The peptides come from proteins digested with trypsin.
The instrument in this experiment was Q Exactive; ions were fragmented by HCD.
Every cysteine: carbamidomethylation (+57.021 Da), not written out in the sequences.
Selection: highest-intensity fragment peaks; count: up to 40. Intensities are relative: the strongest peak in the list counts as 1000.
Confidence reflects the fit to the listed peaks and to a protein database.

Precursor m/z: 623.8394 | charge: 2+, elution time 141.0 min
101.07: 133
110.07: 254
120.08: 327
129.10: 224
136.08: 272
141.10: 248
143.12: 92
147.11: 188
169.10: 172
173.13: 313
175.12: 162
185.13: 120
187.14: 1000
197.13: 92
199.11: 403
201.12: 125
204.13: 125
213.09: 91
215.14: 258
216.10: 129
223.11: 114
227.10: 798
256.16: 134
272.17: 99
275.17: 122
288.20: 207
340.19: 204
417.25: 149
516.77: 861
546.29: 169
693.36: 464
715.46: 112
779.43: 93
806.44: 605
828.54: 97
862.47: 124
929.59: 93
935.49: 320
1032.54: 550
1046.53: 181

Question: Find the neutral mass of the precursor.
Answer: Applying (m/z − 1.00728) × 2 yields 1245.664 Da.

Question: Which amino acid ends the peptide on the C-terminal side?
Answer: Lysine, K.

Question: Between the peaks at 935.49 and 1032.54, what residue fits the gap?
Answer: Here the gap is 97.05, a match for proline (P) with its residue mass of 97.05.

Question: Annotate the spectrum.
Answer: 147.11 y1, 204.13 y2, 275.17 y3, 417.25 y5, 546.29 y6, 693.36 y7, 806.44 y8, 935.49 y9, 1032.54 y10, 516.77 y10^2, 215.14 b2, 129.10 y1-H2O, 197.13 b2-H2O, 187.14 a2, 199.11 internal PE-CO, 227.10 internal PE, 340.19 internal LPE, 120.08 imm. F

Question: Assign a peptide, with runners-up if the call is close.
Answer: TLPEIFEAAAGK 99%

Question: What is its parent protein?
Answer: Small glutamine-rich tetratricopeptide repeat-containing protein beta (SGTA, A0A8V1AGW4, Gallus gallus), residues 57 to 68; the same sequence is also encoded elsewhere (other genes: 1).

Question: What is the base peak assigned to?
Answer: m/z 187.14 is labelled a2, which refers to the first 2 residues (TL), charge 1+, minus CO.